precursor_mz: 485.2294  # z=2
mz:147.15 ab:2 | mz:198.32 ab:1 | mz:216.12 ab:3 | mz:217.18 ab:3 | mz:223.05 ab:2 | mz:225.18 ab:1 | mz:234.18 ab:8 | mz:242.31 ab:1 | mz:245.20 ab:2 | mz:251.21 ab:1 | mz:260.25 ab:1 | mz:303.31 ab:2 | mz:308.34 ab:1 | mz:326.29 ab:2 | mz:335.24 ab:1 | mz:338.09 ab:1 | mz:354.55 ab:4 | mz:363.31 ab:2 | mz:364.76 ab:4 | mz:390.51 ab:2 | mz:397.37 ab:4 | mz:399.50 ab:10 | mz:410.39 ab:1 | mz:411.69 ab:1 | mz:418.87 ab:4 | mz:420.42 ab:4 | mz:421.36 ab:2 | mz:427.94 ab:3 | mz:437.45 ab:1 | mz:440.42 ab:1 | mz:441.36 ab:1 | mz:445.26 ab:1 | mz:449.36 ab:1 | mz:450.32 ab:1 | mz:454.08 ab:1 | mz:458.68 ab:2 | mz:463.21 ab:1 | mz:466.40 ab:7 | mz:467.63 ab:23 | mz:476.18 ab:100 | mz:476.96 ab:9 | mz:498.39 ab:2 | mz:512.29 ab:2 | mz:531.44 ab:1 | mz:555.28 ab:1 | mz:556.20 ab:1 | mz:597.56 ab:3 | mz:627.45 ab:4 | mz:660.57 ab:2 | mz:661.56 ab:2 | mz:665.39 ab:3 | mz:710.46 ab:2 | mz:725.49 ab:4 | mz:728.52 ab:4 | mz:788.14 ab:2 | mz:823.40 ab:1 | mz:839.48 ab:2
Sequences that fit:
1) QLTDDSYK (secure)
Mods: none | Precursor error: -0.9 ppm | Share of listed intensity explained: 46% | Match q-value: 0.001 | Measured neutral mass: 968.444 Da | Order not shown by the fragments: Q1-L2, Y7-K8
Fragment matches:
- y3, 397.37
- y4, 512.29
- y5, 627.45
- y6, 728.52
- y6 2+, 364.76
- b6, 660.57
- precursor-H2O 2+, 476.18

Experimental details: The sample originates from Bacteroides thetaiotaomicron. Sample details: strain: 3731. The digest was prepared with trypsin. The instrument in this experiment was LTQ Orbitrap Classic; ions were fragmented by CID. Fragments were measured at unit resolution, so match them within 0.5 m/z.